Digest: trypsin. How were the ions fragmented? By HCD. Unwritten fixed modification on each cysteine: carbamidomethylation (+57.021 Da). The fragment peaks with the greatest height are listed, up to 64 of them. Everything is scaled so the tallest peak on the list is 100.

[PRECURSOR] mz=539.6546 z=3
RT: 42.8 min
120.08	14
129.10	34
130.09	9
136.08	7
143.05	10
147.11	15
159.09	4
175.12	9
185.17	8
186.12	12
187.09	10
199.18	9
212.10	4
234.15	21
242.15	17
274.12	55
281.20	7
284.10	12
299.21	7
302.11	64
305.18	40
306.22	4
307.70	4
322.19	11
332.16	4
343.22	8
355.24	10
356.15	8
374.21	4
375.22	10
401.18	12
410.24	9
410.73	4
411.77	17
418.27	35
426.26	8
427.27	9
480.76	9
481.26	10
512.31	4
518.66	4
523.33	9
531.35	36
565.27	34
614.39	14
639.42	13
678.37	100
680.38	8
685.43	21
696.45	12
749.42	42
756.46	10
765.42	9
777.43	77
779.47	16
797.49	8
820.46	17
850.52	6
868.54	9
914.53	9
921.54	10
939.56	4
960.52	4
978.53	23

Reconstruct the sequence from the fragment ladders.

The precursor at m/z 539.6546, charge 3+, has a neutral mass of 1615.942 Da.

Start at 19.018 (water plus a proton) and follow the y series from the C-terminus:
y1 147.11: +128.09 = K
y2 234.15: +87.04 = S
y3 305.18: +71.03 = A
y4 418.27: +113.09 = L/I
y5 531.35: +113.08 = L/I
y7 749.42: +218.07 = tentatively A + M(+15.99), or M + S, order unknown
y8 820.46: +71.04 = A
y10 978.53: +158.07 = tentatively A + S, or G + T, order unknown
The gap from the last y ion to the whole peptide (MH+) is 638.42, which corresponds to an open gap

Beginning at a proton (1.007), read the b ions from the N-terminus:
b2 186.12: +185.11 = tentatively G + K, order unknown
b3 299.21: +113.09 = L/I
b4 427.27: +128.06 = Q
b6 639.42: +212.15 = tentatively L/I + V, order unknown
b7 696.45: +57.03 = G
b8 797.49: +101.04 = T
b10 939.56: +142.07 = maybe A + A

Between the cleavages of b 939.56 and y 749.42, by the precursor mass: 71.02 = A
Between the cleavages of b 939.56 and y 531.35, by the precursor mass: 147.05 = M(+15.99)

Result: {185.11}LQ{212.15}GTAAM(+15.99)LLASK, incomplete where a mass is shown. Leu and Ile weigh the same, so both are written L.

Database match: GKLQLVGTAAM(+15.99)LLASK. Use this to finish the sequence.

- GK: calculated 185.116, observed 185.11
- LV: calculated 212.152, observed 212.15
Peptide mass: 1615.933 Da (calculated).

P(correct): 0.99
Matched peaks: y(1)-H2O+ 129.10, y(1)-NH3+ 130.09, y(1)+ 147.11, b(2)+ 186.12, y(2)+ 234.15, b(3)-H2O+ 281.20, b(3)+ 299.21, y(3)+ 305.18, internal AM(+15.99)L 332.16, y(7)-CH4SO++ 343.22, internal LQL 355.24, internal M(+15.99)LL 374.21, y(7)++ 375.22, b(4)-NH3+ 410.24, y(8)++ 410.73, y(4)+ 418.27, b(4)+ 427.27, y(10)-H2O++ 480.76, y(10)-H2O++ isotope 481.26, b(5)-NH3+ 523.33, y(5)+ 531.35, y(6)-CH4SO+ 614.39, b(6)+ 639.42, y(7)-CH4SO+ 685.43, b(7)+ 696.45, y(7)+ 749.42, b(8)-H2O+ 779.47, b(8)+ 797.49, y(8)+ 820.46, b(9)-H2O+ 850.52, b(10)+ 939.56, y(10)-H2O+ 960.52, y(10)+ 978.53